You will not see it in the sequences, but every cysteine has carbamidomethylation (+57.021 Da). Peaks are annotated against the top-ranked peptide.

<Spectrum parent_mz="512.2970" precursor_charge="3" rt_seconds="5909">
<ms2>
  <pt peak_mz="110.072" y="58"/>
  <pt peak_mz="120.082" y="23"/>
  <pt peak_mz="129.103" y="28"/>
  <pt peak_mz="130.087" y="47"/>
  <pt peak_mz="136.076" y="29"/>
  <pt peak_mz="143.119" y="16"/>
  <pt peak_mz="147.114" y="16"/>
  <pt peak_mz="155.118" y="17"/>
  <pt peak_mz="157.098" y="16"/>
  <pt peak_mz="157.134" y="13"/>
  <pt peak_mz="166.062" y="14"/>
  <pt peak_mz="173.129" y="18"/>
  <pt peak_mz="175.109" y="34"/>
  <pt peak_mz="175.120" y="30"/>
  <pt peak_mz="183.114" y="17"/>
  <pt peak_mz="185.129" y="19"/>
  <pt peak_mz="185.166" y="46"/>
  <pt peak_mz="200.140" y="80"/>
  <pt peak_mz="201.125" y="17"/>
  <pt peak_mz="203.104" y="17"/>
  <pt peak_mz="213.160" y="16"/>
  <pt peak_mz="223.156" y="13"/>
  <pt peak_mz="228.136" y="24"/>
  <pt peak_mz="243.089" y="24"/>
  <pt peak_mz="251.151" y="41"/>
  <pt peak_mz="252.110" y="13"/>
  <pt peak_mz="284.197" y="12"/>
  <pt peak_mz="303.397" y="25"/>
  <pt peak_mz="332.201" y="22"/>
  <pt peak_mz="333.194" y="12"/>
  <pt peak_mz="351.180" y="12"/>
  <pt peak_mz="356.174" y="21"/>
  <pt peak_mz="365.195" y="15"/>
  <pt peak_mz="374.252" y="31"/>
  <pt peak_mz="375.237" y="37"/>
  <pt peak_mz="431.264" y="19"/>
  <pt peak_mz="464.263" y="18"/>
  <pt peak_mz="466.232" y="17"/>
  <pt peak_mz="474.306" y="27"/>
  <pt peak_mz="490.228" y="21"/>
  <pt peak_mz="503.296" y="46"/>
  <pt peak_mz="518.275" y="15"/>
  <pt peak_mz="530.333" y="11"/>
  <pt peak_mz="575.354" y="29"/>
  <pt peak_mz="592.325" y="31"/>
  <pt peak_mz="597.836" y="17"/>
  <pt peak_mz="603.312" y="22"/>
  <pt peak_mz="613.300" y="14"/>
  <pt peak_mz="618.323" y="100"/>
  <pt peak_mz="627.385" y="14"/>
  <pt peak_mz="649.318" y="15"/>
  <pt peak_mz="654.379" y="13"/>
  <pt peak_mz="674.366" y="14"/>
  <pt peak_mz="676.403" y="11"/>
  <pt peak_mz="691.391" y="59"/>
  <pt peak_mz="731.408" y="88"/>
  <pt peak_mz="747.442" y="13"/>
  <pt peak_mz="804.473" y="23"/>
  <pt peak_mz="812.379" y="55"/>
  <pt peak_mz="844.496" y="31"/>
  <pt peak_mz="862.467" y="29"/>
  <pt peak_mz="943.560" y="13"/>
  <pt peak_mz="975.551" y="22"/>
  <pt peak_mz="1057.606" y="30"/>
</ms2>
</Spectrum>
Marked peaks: 147.114 y1 | 374.252 y3 | 503.296 y4 | 618.323 y5 | 731.408 y6 | 844.496 y7 | 943.560 y8 | 1057.606 y9 | 597.836 y10^2+ | 654.379 y11^2+ | 228.136 b2 | 592.325 b5 | 691.391 b6 | 804.473 b7 | 129.103 y1-H2O | 130.087 y1-NH3 | 674.366 b6-NH3 | 200.140 a2 | 185.166 int VL-CO | 213.160 int VL | 223.156 int LH-CO | 251.151 int LH | 252.110 int HN | 351.180 int HNV | 365.195 int LHN | 464.263 int LHNV | 110.072 imm. H
Ranked matches:
- NLLHNVLLDEARK (confidence 99%)
Modifications: none; Monoisotopic mass: 1533.8627 Da; Bonds covered: 10 of 12; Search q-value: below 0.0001; Protein's organism: Drosophila melanogaster; Order not fixed by the main ion series: N1-L2, A11-R12

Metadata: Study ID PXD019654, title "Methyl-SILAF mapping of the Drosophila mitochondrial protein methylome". Sample organism: Drosophila melanogaster. enzyme=trypsin. Tandem mass spectra were obtained by HCD.